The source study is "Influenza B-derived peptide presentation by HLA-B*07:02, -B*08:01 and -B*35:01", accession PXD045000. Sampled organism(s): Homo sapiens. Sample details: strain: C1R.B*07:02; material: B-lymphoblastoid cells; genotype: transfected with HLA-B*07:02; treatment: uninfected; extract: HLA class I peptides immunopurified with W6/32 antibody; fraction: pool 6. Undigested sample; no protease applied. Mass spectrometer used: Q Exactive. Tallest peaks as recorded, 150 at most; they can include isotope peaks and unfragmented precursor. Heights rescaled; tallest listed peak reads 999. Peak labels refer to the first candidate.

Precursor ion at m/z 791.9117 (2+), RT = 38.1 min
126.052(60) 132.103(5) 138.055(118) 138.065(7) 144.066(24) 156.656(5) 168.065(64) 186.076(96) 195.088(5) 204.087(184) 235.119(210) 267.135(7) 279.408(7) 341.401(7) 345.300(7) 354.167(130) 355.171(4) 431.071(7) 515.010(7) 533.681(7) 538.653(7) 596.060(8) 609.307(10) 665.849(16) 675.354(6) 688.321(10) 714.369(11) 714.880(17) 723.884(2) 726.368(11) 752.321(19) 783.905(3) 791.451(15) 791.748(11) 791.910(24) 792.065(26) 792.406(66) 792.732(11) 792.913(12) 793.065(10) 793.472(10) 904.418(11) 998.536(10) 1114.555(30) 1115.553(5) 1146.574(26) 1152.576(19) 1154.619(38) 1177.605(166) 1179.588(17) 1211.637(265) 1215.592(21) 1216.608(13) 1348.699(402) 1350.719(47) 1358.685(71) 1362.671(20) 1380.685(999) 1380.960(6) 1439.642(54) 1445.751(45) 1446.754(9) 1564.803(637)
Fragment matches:
y1 132.10
int HG 195.09
b2 235.12
b3-H2O 354.17
b3-H2O iso1 355.17
y12-H2O^2 665.85
y13-H2O^2 714.37
b13^2 726.37
prec^2 791.91
b8-H2O 904.42
b10-H2O 1114.56
b10-H2O iso1 1115.55
y10 1154.62
y11 1211.64
y12 1348.70
b12-H2O 1362.67
b12 1380.69
y13 1445.75
y13 iso1 1446.75
Interpretation: HPHGSYSRLPFTAL
ID confidence: highly likely, 90%
Modified residues: none
Chemical formula: C73H107N21O19
Calculated mass: 1581.8052 Da
Matched intensity: 54%
Protein match: Proteasome subunit beta type-10 (PSMB10, P40306)
Location: 153-166
Taxon: Homo sapiens
Measured neutral mass: 1581.809 Da